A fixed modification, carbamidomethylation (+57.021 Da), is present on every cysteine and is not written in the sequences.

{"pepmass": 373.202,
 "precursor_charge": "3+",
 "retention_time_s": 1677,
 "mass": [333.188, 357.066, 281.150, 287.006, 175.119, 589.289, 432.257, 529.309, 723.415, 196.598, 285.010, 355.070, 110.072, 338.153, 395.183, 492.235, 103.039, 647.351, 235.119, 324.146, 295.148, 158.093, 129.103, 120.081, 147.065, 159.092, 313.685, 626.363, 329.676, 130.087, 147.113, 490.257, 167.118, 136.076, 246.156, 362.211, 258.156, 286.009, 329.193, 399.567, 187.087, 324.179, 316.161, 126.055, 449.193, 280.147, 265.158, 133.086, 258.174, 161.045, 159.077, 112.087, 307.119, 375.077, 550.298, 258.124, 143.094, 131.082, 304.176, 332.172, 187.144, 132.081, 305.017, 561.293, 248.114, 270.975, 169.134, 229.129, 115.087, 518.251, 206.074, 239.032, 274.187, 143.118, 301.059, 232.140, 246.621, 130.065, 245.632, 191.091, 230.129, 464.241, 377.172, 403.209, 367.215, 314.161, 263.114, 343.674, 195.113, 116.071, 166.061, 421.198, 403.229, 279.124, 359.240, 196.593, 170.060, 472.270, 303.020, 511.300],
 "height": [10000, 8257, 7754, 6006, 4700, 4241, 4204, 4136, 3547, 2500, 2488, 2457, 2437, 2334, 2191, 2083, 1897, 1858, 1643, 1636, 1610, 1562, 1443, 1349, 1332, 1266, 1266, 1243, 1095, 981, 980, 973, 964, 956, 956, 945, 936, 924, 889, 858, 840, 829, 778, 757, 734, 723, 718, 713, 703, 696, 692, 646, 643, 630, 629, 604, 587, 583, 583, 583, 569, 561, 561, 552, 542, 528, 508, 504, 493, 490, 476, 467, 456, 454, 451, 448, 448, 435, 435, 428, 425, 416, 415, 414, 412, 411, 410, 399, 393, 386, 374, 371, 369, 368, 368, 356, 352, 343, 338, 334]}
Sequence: AWHPPPVSAR - confident, 99%
Mods: none | Theoretical neutral mass: 1116.5829 Da | Intensity explained: 42% | Cleavages seen: 8 of 9 | Protein match: Megakaryocyte-associated tyrosine-protein kinase (MATK, P42679) | Protein positions: 32-41 | Order not fixed by the main ion series: A1-W2
Peak assignments: imm. H = 110.072; imm. R-NH3 = 112.087; y(1)-NH3 = 158.093; imm. W = 159.092; y(1) = 175.119; y(2)-NH3 = 229.129; a(2) = 230.129; y(2) = 246.156; b(4)^2+ = 246.621; b(2) = 258.124; y(5)^2+ = 265.158; b(5)^2+ = 295.148; y(6)^2+ = 313.685; y(3)-NH3 = 316.161; int HPP = 332.172; y(3) = 333.188; b(6)^2+ = 343.674; y(7)^2+ = 362.211; b(3)-H2O = 377.172; b(3) = 395.183; int WHP = 421.198; y(4) = 432.257; a(4) = 464.241; b(4) = 492.235; y(5)-H2O = 511.300; int WHPP = 518.251; y(5) = 529.309; a(5) = 561.293; b(5) = 589.289; y(6) = 626.363; y(7) = 723.415

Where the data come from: Sample species: Homo sapiens. Enzyme used for proteolysis: trypsin. Fragmented using HCD.